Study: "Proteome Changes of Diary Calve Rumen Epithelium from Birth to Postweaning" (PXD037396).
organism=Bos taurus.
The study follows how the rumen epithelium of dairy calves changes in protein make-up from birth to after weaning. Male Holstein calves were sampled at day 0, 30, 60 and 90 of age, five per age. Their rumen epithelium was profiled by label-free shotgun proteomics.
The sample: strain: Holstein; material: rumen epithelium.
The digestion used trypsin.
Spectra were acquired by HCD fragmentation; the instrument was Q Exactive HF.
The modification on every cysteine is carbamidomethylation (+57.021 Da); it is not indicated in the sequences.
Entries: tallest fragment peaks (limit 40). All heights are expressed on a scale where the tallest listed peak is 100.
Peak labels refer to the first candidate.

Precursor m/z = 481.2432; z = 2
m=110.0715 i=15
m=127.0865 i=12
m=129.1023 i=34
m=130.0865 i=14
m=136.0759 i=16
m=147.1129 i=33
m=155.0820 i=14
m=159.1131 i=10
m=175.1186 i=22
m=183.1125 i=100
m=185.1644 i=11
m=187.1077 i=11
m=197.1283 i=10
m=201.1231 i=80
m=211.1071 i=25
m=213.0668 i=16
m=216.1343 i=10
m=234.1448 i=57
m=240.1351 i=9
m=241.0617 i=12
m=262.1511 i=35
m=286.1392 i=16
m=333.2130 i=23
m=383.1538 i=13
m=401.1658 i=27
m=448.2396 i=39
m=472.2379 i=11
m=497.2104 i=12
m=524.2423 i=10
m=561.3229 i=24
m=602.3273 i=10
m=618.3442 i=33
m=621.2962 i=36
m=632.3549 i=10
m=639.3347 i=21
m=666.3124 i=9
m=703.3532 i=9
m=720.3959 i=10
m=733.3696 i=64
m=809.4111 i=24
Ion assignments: y_1 +K = 147.1129, y_2 +S = 234.1448, y_3 +V = 333.2130, y_4 +D = 448.2396, y_5 +L = 561.3229, y_6 +G = 618.3442, y_7 +D = 733.3696, b_4 = 401.1658, y_1-H2O = 129.1023, y_1-NH3 = 130.0865, y_2-H2O = 216.1343, b_2-H2O = 211.1071, b_4-H2O = 383.1538, a_2 = 201.1231, parent-H2O^2 = 472.2379, internal VS-CO = 159.1131, internal VS = 187.1077, internal DGL = 286.1392
Plausible peptides:
#1 EVDGLDVSK	confident, 99%
Matched intensity: 55%
Bonds covered: 7 of 8
From protein: Cytoplasmic dynein 1 heavy chain 1 (DYNC1H1, E1BDX8)
Protein positions: 531-539